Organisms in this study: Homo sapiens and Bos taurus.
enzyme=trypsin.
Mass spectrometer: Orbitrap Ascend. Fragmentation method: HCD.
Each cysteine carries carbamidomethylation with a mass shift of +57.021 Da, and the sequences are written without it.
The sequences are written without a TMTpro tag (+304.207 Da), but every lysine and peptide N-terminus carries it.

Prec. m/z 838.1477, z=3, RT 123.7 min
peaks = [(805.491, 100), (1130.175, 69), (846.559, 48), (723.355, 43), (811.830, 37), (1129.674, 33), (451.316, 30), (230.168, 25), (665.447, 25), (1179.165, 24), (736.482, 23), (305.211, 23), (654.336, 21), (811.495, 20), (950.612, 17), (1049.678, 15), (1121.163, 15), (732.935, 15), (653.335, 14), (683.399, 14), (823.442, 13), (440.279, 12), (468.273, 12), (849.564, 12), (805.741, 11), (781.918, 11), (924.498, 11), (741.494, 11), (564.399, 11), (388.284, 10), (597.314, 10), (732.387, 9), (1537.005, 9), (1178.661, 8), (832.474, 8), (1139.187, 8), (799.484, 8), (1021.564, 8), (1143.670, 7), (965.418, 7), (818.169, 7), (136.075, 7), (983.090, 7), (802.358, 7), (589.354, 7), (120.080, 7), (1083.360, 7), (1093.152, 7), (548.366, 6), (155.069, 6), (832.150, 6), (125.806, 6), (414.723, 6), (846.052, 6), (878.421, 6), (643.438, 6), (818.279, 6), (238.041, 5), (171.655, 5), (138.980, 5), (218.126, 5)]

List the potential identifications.
- YEGS(+79.97)PIKVTLATLK: 99%

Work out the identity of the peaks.
y(1) = 451.316, y(2) = 564.399, y(3) = 665.447, y(4) = 736.482, y(5) = 849.564, y(6) = 950.612, y(7) = 1049.678, y(8) 2+ = 741.494, y(10) 2+ = 846.559, b(1) = 468.273, b(2) = 597.314, b(3) = 654.336, b(7) 2+ = 732.387, b(8) 2+ = 781.918, b(11) 2+ = 924.498, b(4)-H3PO4 = 723.355, b(7)-H3PO4 2+ = 683.399, b(8)-H3PO4 2+ = 732.935, b(9)-H2O 2+ = 823.442, a(1) = 440.279, precursor-H3PO4 3+ = 805.491, precursor-H2O 3+ = 832.150, precursor-NH3 3+ = 832.474, int(PIK) = 643.438, Y immonium = 136.075, whole tag = 305.211

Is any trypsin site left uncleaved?
The number of missed sites is 1: after K7.